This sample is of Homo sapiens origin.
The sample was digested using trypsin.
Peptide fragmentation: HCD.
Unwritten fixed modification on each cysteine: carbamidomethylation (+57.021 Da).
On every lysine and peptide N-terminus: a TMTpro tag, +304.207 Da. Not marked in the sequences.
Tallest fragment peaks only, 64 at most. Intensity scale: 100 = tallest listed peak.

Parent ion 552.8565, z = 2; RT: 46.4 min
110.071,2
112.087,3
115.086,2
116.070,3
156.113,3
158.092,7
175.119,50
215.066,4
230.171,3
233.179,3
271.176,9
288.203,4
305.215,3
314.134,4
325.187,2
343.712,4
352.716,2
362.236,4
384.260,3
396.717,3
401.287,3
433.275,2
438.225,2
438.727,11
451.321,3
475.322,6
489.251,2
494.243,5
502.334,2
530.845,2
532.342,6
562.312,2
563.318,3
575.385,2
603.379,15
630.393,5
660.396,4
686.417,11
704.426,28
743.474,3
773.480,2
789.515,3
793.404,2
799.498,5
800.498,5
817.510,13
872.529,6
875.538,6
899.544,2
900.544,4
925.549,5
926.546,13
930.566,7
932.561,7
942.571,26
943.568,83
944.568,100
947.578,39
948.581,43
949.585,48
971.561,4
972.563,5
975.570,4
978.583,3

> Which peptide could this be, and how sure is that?
GLGATLLR [0.99]

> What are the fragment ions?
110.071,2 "unassigned"
112.087,3 "imm R-17"
115.086,2 "unassigned"
116.070,3 "unassigned"
156.113,3 "unassigned"
158.092,7 "y1-17"
175.119,50 "y1"
215.066,4 "unassigned"
230.171,3 "unassigned"
233.179,3 "unassigned"
271.176,9 "y2-17"
288.203,4 "y2"
305.215,3 "cleaved tag"
314.134,4 "unassigned"
325.187,2 "unassigned"
343.712,4 "unassigned"
352.716,2 "unassigned"
362.236,4 "b1"
384.260,3 "y3-17"
396.717,3 "unassigned"
401.287,3 "y3"
433.275,2 "unassigned"
438.225,2 "unassigned"
438.727,11 "unassigned"
451.321,3 "unassigned"
475.322,6 "b2"
489.251,2 "unassigned"
494.243,5 "unassigned"
502.334,2 "y4"
530.845,2 "unassigned"
532.342,6 "b3"
562.312,2 "unassigned"
563.318,3 "unassigned"
575.385,2 "a4"
603.379,15 "b4"
630.393,5 "y6"
660.396,4 "unassigned"
686.417,11 "b5-18"
704.426,28 "b5"
743.474,3 "y7"
773.480,2 "unassigned"
789.515,3 "a6"
793.404,2 "unassigned"
799.498,5 "b6-18"
800.498,5 "unassigned"
817.510,13 "b6"
872.529,6 "unassigned"
875.538,6 "unassigned"
899.544,2 "unassigned"
900.544,4 "unassigned"
925.549,5 "unassigned"
926.546,13 "unassigned"
930.566,7 "unassigned"
932.561,7 "unassigned"
942.571,26 "unassigned"
943.568,83 "unassigned"
944.568,100 "unassigned"
947.578,39 "unassigned"
948.581,43 "unassigned"
949.585,48 "unassigned"
971.561,4 "unassigned"
972.563,5 "unassigned"
975.570,4 "unassigned"
978.583,3 "unassigned"

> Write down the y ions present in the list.
y1, y2, y3, y4, y6 and y7.

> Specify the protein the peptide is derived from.
Mitochondrial glutamate carrier 1 (SLC25A22, Q9H936), residues 189 to 196; the same sequence is also encoded elsewhere (other genes: 1).